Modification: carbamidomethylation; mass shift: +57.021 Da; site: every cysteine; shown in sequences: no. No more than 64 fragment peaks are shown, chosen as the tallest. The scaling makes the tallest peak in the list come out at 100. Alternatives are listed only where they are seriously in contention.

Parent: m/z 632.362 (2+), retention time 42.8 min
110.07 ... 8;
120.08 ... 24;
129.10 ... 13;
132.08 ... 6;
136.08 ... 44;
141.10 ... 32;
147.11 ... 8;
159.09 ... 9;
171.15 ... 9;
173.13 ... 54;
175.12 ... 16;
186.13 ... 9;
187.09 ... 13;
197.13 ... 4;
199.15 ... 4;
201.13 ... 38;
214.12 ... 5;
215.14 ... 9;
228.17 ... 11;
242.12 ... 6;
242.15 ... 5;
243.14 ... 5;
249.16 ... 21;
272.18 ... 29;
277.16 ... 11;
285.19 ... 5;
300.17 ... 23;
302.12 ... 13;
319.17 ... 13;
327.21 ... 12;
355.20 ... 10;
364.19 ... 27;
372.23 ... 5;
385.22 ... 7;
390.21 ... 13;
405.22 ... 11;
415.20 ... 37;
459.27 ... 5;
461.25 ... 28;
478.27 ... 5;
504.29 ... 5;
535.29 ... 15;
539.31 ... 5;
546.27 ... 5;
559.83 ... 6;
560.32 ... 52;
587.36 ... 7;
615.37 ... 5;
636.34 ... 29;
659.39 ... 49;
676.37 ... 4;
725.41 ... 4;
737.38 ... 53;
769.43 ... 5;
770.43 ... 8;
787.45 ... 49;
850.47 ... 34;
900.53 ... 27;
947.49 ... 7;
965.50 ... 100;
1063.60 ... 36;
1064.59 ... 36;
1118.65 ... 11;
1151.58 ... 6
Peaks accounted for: {"imm. Y": 136.08, "VV-28 internal": 171.15, "a2": 173.13, "y1": 175.12, "VV internal": 199.15, "b2": 201.13, "LQ internal": 242.15, "YL-28 internal": 249.16, "YL internal": 277.16, "y3": 319.17, "QVV internal": 327.21, "b3": 364.19, "y8-18^2": 385.22, "y4": 390.21, "YLQ internal": 405.22, "b4-18": 459.27, "y5": 461.25, "VYLQ internal": 504.29, "y6": 560.32, "y7": 659.39, "y8-17": 770.43, "y8": 787.45, "y9": 900.53, "y10": 1063.60}
What it could be:
  TVYLQVVAAGSR	secure
PTMs: none | Protein's organism: Homo sapiens | Order not fixed by the main ion series: T1-V2, G10-S11

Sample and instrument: Species of origin: Homo sapiens. Fragmented by HCD.